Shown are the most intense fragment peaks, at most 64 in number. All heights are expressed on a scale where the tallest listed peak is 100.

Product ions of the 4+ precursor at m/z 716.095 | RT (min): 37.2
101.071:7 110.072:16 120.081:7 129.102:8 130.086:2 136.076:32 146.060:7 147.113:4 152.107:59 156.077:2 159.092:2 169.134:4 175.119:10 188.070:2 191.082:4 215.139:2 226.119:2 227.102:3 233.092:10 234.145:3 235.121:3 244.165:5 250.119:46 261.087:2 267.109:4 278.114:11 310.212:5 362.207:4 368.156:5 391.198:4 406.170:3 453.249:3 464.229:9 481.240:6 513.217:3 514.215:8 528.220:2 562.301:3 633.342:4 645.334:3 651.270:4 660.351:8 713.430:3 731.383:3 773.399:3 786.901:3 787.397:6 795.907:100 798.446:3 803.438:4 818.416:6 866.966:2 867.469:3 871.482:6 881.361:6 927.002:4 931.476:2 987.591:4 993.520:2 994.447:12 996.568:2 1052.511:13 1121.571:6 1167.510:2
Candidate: NYLTEHPEATDPRDYLQSAK(cr)SAMR
Conf.: 0.90
Close rivals: none
Mods: crotonylation on K20
Formula: C123H189N35O42S
Calculated monoisotopic mass: 2860.3450 Da
Share of listed intensity explained: 60%
Source protein: D-tagatose-1,6-bisphosphate aldolase subunit GatY (gatY, Q8X4R2)
Residues: 245-268
Species: Escherichia coli
Fragment ions:
y13++: 795.907
a2: 250.119
imm Y: 136.076
imm H: 110.072
y18++: 1052.511
b2: 278.114
y1: 175.119
y4: 464.229
y5: 660.351
int. PEATD: 514.215
imm Q: 101.071
y7: 818.416
y13-NH3++: 787.397
int. LTEH: 481.240
int. TEH: 368.156
int. EH: 267.109
b3: 391.198
int. HP: 235.121
y6: 731.383
int. PE: 227.102
int. PRDYLQ: 773.399
y13-H2O++: 786.901
int. PRDYL: 645.334
int. LT: 215.139
b2-NH3: 261.087

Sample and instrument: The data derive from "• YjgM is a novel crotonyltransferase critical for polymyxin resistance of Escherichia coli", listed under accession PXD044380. Sample species: Escherichia coli. Recorded for this sample: material: whole-cell protein; genotype: wild type; extract: crotonyl-lysine peptide enrichment. Enzymatic digestion was performed using trypsin. The mass spectrometer used was Q Exactive, with HCD as the fragmentation method.